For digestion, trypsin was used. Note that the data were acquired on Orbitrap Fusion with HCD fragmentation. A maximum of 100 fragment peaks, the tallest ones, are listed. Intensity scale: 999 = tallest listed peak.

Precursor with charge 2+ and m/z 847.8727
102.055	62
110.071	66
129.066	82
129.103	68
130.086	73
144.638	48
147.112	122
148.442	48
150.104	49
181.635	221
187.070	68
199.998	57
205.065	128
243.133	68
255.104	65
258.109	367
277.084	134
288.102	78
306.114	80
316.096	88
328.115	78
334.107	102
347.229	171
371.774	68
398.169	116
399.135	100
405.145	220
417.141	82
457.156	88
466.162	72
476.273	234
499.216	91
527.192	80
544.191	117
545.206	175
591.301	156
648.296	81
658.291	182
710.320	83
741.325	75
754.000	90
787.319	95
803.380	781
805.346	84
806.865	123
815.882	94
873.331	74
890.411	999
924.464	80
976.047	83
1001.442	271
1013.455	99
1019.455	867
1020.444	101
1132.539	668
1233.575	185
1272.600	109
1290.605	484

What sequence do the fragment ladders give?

Given a precursor m/z of 847.8727 and a charge of 2+, the neutral mass equals 1693.731 Da.

For the y series, read from the C-terminus and start from water plus a proton (19.018):
y1 147.112: +128.094 = K
y3 347.229: +200.117 = tentatively L/I + S, or T + V, order unknown
y4 476.273: +129.044 = E
y5 591.301: +115.028 = D
y7 803.380: +212.079 = tentatively D + P, order unknown
y8 890.411: +87.031 = S
y9 1019.455: +129.044 = E
y10 1132.539: +113.084 = L/I
y11 1233.575: +101.036 = T
y12 1290.605: +57.030 = G
MH+ exceeds the last y ion by 404.13, corresponding to a gap, left open

b-ion series, N-terminus onward, starting at 1.007 (a proton):
b ion 129.066: +128.059 = tentatively Q, or A + G, order unknown
b ion 258.109: +129.043 = E
b ion 405.145: +147.036 = M(+15.99)
b ion 805.346: +400.201 = a gap, left open

Combined: <gap 128.059>EM(ox)GTLES<gap 212.079>DE<gap 200.117>K. These steps give only the mass of each gap. Mass does not tell L from I, so L stands for either.

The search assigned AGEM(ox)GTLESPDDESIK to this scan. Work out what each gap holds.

128.059 Da is AG, whose residues add up to 128.059.
212.079 Da is PD, whose residues add up to 212.080.
200.117 Da is SI, whose residues add up to 200.116.
The whole peptide comes to 1693.735 Da, against 1693.731 measured.

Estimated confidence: 99%
Fragment annotation: y8 = 890.411 | y9 = 1019.455 | y7 = 803.380 | y10 = 1132.539 | y12 = 1290.605 | b3 = 258.109 | y9-18 = 1001.442 | y4 = 476.273 | b4 = 405.145 | y11 = 1233.575 | b7-18 = 658.291 | b6-18 = 545.206 | y3 = 347.229 | y5 = 591.301 | int EM(ox) = 277.084 | int M(ox)G = 205.065 | y1 = 147.112 | int PDDES = 544.191 | b5-64 = 398.169 | y12-18 = 1272.600 | int GEM(ox) = 334.107 | p-64(2+) = 815.882 | b6-64 = 499.216 | int GEM(ox)-18 = 316.096 | int PDDE = 457.156 | b8 = 805.346 | y13-18(2+) = 710.320 | b2 = 129.066 | int M(ox)GT = 306.114 | int M(ox)GT-18 = 288.102 | int PDD = 328.115 | y1-17 = 130.086 | int LE = 243.133 | y1-18 = 129.103 | int GE = 187.070 | immonium E = 102.055